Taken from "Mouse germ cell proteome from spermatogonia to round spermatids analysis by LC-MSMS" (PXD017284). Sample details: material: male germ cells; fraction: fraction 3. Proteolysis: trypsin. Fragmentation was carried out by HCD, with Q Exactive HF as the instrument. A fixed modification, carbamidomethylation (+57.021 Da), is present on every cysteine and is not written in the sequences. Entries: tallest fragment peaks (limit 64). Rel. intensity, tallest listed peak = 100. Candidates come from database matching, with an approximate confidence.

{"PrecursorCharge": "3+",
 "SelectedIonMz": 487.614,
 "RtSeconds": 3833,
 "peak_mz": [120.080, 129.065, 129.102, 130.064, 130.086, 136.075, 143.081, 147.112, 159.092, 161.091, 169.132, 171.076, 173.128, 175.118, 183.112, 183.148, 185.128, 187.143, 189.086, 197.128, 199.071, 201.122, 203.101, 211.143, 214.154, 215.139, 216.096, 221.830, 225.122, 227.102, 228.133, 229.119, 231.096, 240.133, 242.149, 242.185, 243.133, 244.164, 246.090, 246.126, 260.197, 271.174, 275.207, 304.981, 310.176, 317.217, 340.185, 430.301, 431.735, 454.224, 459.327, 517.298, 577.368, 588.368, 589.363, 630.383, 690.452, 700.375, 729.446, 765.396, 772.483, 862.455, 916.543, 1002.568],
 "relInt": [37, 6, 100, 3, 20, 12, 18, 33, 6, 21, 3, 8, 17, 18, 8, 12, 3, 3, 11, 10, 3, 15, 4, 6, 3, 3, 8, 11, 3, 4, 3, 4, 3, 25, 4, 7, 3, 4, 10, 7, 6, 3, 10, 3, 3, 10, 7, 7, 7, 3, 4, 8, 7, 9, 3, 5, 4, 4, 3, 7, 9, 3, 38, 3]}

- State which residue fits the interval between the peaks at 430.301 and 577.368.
  It works out to 147.067, which fits phenylalanine (F) (residue mass 147.068).

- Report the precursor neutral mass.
  1459.820 Da, the result of (m/z minus 1.00728) times 3.

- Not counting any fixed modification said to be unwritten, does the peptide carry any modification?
  No reportable modification.

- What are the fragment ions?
  120.08 immonium F, 129.10 y1-H2O, 130.09 y1-NH3, 147.11 y1, 161.09 a2, 171.08 b2-H2O, 189.09 b2, 242.19 y2-H2O, 260.20 y2, 317.22 y3, 340.19 int(PEL), 430.30 y4, 577.37 y5, 690.45 y6, 916.54 y8

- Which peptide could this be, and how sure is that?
  STVEKPELFLGLK, secure, 99%

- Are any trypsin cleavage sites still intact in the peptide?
  No missed sites.